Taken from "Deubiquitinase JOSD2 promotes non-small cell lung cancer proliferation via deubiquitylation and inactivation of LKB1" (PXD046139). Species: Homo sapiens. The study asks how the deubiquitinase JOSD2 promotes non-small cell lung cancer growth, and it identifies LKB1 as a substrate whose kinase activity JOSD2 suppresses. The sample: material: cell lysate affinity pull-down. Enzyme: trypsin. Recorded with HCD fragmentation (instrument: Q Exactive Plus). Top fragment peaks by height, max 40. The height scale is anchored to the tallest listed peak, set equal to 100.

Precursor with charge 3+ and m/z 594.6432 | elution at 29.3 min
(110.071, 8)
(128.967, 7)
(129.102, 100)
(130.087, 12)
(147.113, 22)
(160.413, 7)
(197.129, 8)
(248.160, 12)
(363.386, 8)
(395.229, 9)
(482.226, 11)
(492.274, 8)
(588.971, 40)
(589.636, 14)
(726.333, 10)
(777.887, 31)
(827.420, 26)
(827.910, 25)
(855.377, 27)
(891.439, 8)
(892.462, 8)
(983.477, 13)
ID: KVDLETLKEDSEFTK
How sure: very strong
Modified residues: none
Chemical formula: C78H128N18O29
Calculated mass: 1780.9095 Da
Precursor error: -0.9 ppm
Share of listed intensity explained: 73%
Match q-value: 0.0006
Protein: Remodeling and spacing factor 1 (RSF1, Q96T23)
Location: 663-677
Organism: Homo sapiens
Observed mass: 1780.908 Da
Order taken from the database: D3-L7, D10-E12
Peak annotations:
m/z 147.11: y1
m/z 248.16: y2
m/z 395.23: y3
m/z 726.33: y6
m/z 855.38: y7
m/z 983.48: y8
m/z 777.89: y13++
m/z 827.42: y14++
m/z 129.10: y1-H2O
m/z 130.09: y1-NH3
m/z 588.97: parent-NH3+++